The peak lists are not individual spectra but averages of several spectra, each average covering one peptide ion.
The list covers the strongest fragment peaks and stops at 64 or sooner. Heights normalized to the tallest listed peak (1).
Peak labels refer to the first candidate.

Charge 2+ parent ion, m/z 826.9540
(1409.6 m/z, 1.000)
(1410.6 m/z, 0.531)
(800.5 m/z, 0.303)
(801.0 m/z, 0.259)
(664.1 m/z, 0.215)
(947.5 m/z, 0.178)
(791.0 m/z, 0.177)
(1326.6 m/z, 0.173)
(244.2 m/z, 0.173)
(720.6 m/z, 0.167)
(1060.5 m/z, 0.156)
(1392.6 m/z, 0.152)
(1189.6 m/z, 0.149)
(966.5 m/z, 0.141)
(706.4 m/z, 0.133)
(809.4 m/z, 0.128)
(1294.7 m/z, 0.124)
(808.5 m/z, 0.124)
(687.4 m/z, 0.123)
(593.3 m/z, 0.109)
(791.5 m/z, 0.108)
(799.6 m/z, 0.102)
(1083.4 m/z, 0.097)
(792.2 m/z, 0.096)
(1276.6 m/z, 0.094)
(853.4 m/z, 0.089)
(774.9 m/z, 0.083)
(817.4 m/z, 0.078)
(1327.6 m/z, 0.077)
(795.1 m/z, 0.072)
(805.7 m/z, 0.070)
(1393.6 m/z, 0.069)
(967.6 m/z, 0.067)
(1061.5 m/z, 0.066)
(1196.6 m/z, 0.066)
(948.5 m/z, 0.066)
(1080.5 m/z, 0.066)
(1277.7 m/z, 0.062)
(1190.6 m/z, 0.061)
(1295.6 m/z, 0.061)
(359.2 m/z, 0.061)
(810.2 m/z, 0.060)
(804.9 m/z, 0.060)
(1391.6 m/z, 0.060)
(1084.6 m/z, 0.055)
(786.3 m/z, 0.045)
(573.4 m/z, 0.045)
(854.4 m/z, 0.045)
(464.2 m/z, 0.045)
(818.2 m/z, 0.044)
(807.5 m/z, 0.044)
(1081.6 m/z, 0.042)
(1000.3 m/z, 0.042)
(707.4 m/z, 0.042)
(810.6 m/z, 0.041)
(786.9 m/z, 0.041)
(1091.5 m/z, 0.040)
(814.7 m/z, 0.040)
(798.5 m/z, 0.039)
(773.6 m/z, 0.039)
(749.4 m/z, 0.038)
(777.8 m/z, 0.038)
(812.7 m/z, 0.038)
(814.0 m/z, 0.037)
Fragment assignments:
244.2 → y2 +PK
359.2 → y3 +D
573.4 → y5 +TL
687.4 → y6 +N
800.5 → y7 +L
947.5 → y8 +F
1060.5 → y9 +L
1189.6 → y10 +E
1326.6 → y11 +H
664.1 → y11^2
720.6 → y12^2 +I
464.2 → b4
593.3 → b5 +E
706.4 → b6 +L
853.4 → b7 +F
966.5 → b8 +L
1080.5 → b9 +N
1294.7 → b11 +TL
1409.6 → b12 +D
1276.6 → b11-H2O
1392.6 → b12-NH3
707.4 → b6 M+1
854.4 → b7 M+1
967.6 → b8 M+1
1061.5 → y9 M+1
1081.6 → b9 M+1
1190.6 → y10 M+1
1295.6 → b11 M+1
1327.6 → y11 M+1
1393.6 → b12-NH3 M+1
1410.6 → b12 M+1
Assignment: NVIHELFLNTLDPK
Est. probability: 99%
Modifications: none
Monoisotopic mass: 1651.8934 Da
Intensity explained: 67%
Cleavages seen: 10 of 13
Residues the ladder does not order: N1-V2, T10-L11, P13-K14

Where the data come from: This one is from Rattus norvegicus. Ion dissociation was performed by CID. Fragment tolerance: 0.5 m/z.